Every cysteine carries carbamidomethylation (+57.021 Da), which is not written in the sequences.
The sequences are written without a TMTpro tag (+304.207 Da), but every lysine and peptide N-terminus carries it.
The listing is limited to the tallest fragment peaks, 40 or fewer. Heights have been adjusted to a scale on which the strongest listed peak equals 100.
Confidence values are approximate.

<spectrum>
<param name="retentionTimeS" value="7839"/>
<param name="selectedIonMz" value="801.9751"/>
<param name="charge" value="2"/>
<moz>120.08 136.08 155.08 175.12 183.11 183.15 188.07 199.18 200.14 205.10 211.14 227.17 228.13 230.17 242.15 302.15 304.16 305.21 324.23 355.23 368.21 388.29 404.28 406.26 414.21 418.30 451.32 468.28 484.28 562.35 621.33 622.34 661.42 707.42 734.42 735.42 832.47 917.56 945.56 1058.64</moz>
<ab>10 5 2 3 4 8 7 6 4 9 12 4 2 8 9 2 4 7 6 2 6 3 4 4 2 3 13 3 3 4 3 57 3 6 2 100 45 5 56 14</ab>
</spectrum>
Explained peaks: y1 +W (205.10), y2 +V (304.16), b1 +T (406.26), b3 +TD (622.34), b4 +I (735.42), b5 +P (832.47), b6 +I (945.56), b7 +I (1058.64), y3-H2O (414.21), a4 (707.42), a6 (917.56), int(IP-CO) (183.15), int(II-CO) (199.18), int(QV-CO) (200.14), int(IP) (211.14), int(II) (227.17), int(QV) (228.13), int(IQ) (242.15), int(IPI) (324.23), int(IIQ) (355.23), cleaved tag (305.21)
Proposed peptides: {"TTDIPIIIQVW": 0.99}
Modifications: only the fixed ones; Precursor mass error: +0.2 ppm; Backbone bonds with an ion: 8 of 10; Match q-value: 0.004; Protein: Calpain-6 (Capn6, O35646); Location: 573-583; Species: Mus musculus; Observed mass: 1601.936 Da; Order not fixed by the main ion series: T2-D3, I8-Q9

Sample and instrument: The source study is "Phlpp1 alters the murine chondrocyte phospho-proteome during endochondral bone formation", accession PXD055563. Species sampled: Mus musculus. Experimental condition: material: chondrocytes; extract: total protein (unenriched); fraction: 12. Protease: trypsin. Data were collected on Orbitrap Fusion Lumos.